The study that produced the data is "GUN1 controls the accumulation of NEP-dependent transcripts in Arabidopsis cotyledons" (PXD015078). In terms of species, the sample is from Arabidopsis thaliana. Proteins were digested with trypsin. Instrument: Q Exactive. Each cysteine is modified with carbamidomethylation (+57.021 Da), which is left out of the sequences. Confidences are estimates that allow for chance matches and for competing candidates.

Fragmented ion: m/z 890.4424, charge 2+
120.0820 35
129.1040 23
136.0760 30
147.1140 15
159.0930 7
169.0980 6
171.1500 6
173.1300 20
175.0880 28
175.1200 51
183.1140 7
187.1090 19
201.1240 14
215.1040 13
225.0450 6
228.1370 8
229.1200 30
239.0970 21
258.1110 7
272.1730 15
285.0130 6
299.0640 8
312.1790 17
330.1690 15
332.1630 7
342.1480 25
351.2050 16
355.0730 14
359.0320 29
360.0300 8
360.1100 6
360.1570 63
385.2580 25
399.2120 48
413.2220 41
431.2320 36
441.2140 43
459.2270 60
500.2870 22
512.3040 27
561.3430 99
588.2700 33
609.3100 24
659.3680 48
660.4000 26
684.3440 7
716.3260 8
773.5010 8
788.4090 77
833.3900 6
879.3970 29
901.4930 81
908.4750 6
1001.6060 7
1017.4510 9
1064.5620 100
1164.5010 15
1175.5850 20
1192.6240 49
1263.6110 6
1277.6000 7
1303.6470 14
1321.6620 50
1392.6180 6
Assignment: [Gln->pyro-Glu]-QFTVEQYIEFLSHR
Assignment confidence: very strong
Modified residues: cyclisation to pyroglutamate on the N-terminus
Precursor mass error: +4.2 ppm
Cleavages seen: 10 of 13
Residues whose order the peaks leave open: Q1-T3, F10-L11
Annotation: y8+ at 1064.5620 | y7+ at 901.4930 | y6+ at 788.4090 | b3+ at 360.1570 | b4+ at 459.2270 | y1+ at 175.1200 | y10+ at 1321.6620 | y9+ at 1192.6240 | y3+ at 399.2120 | y5+ at 659.3680 | b4-H2O+ at 441.2140 | a4+ at 431.2320 | F immonium at 120.0820 | b5+ at 588.2700 | Y immonium at 136.0760 | int VE at 229.1200 | b7+ at 879.3970 | b3-H2O+ at 342.1480 | int TV-CO at 173.1300 | y9-NH3+ at 1175.5850 | y2+ at 312.1790 | int TVE at 330.1690 | y10-H2O+ at 1303.6470 | int TV at 201.1240 | b6+ at 716.3260 | int TV-H2O at 183.1140 | int EQ at 258.1110 | a3+ at 332.1630